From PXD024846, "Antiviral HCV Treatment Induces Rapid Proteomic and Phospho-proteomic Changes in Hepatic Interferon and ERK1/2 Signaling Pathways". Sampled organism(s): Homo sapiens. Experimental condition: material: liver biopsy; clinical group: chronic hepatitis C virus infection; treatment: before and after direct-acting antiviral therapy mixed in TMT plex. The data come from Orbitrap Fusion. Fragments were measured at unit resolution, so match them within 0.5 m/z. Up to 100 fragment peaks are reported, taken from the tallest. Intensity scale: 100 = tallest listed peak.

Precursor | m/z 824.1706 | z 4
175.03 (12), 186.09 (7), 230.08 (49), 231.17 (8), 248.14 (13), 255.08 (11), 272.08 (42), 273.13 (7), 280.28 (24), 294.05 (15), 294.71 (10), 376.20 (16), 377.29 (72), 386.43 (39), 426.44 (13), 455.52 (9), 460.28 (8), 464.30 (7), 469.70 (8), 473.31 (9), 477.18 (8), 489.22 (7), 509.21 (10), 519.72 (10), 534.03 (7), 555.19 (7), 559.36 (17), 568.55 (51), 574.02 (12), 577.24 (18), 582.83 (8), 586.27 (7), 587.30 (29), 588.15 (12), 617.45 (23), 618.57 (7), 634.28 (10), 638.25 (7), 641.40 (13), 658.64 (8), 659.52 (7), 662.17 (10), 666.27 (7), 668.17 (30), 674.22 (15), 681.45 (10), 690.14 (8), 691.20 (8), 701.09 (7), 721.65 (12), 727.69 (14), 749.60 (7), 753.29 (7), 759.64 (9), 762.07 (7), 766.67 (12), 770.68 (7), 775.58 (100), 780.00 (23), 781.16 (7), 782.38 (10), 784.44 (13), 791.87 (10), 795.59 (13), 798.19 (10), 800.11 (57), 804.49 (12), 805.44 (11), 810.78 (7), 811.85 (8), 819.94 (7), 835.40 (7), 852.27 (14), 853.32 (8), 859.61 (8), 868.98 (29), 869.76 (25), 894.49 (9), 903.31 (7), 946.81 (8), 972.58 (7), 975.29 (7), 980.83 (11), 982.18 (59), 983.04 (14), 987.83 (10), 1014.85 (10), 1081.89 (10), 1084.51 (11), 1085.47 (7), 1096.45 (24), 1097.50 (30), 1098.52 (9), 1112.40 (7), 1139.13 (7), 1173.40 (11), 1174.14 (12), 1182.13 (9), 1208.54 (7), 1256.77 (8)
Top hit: (tmt)-K(tmt)PS(ph)PSES(ph)PEPWK(tmt)PFPAVSPEPR (75%) or (tmt)-K(tmt)PS(ph)PS(ph)ESPEPWK(tmt)PFPAVSPEPR (25%)
These differ only in where the modification sits.
Source protein: Chromosome alignment-maintaining phosphoprotein 1 (CHAMP1, Q96JM3); Position in protein: 280-301; Organism: Homo sapiens; Neutral mass: 3292.653 Da
Fragment assignments for the leading candidate: 175.03 is y1, 272.08 is y2, 852.27 is y8, 1096.45 is y10, 868.98 is y13++, 982.18 is y15++, 587.30 is b1, 294.05 is b1++, 582.83 is b6++, 255.08 is y2-NH3, 835.40 is y8-NH3, 753.29 is b3-H3PO4, 377.29 is b3-H3PO4++, 534.03 is b6-H3PO4++, 617.45 is b7-H3PO4++, 1139.13 is b13-H2O++, 559.36 is a1, 1173.40 is y18++ or y19-H3PO4++, 800.11 is prec-H3PO4++++, 588.15 is b1 isotope, 853.32 is y8 isotope